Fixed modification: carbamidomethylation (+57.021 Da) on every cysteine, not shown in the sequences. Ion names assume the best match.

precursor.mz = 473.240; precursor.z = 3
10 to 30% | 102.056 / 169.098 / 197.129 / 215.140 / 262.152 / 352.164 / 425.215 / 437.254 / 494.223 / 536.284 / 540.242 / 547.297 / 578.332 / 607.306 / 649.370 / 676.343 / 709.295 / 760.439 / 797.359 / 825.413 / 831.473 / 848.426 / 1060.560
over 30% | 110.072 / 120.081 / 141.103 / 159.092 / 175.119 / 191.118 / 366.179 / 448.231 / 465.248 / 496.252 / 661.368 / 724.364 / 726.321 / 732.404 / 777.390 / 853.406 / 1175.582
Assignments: 175.119 (y1), 262.152 (y2), 448.231 (y3), 547.297 (y4), 676.343 (y5), 1060.560 (y8), 1175.582 (y9), 496.252 (b4-H2O), 724.364 (b6-H2O), 853.406 (b7-H2O), 102.056 (a1), 215.140 (a2), 159.092 (immonium W)
Likeliest peptide: EIDRLDEVWSR
Confidence: near certain
Chemical formula: C61H96N18O21 | Calculated mass: 1416.6997 Da | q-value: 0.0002 | From protein: DNA-directed RNA polymerase subunit beta' (rpoC, A0ABY3Z3N9) | Location: 215-225 | Order taken from the database: E1-I2, R4-D6

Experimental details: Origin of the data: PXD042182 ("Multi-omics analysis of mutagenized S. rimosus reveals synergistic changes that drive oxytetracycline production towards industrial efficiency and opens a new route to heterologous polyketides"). Organism of origin: Streptomyces rimosus subsp. rimosus. Sample details: material: cells. Protease used: trypsin. Spectra were acquired on Q Exactive HF. Charge deconvolution was applied to those fragments whose charge was readable.